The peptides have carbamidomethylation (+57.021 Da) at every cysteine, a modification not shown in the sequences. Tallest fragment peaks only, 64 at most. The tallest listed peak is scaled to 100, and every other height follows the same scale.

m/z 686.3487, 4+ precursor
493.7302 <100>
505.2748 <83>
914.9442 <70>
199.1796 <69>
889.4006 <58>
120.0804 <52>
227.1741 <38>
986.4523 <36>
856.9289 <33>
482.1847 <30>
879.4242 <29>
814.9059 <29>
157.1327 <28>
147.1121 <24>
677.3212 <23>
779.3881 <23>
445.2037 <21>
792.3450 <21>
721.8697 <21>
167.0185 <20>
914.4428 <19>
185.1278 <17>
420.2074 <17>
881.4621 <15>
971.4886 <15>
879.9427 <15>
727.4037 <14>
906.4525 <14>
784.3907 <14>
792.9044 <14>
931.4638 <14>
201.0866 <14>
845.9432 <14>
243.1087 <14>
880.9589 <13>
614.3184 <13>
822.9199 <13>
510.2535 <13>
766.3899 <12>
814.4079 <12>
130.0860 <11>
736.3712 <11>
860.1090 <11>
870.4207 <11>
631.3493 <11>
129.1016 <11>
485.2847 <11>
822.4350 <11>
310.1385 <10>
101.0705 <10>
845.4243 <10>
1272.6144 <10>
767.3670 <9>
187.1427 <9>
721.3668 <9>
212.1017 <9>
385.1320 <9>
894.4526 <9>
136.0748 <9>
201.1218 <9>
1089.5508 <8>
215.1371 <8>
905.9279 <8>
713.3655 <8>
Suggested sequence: AINQQTGAFVEISRQLPPN[Deamidated]GDPNFK (99%)
Mods: deamidation on N19 | Chemical formula: C121H188N34O39 | Calculated mass: 2741.3773 Da | Error: -4.2 ppm | Matched intensity: 50% | Bonds covered: 10 of 24 | Protein match: Far upstream element-binding protein 2 (KHSRP, Q92945) | Organism: Homo sapiens
Peak identities:
- Q immonium, 101.0705
- F immonium, 120.0804
- y1-H2O, 129.1016
- y1-NH3, 130.0860
- y1, 147.1121
- a2, 157.1327
- b2, 185.1278
- internal IS, 201.1218
- internal PN, 212.1017
- internal NQ, 243.1087
- internal PPN[Deamidated], 310.1385
- internal PN[Deamidated]GD, 385.1320
- y8(2+), 445.2037
- internal PPN[Deamidated]GD, 482.1847
- y9(2+), 493.7302
- y4, 505.2748
- y6, 677.3212
- b8-NH3, 767.3670
- b8, 784.3907
- y7, 792.3450
- y15(2+), 856.9289
- y8, 889.4006
- b9, 931.4638
- y17-NH3(2+), 971.4886
- y9, 986.4523

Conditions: Sample: Homo sapiens. Experimental condition: material: colorectal tissue, microdissected cells (FFPE); clinical group: adenoma. Digestion enzyme: trypsin. Fragmentation by HCD.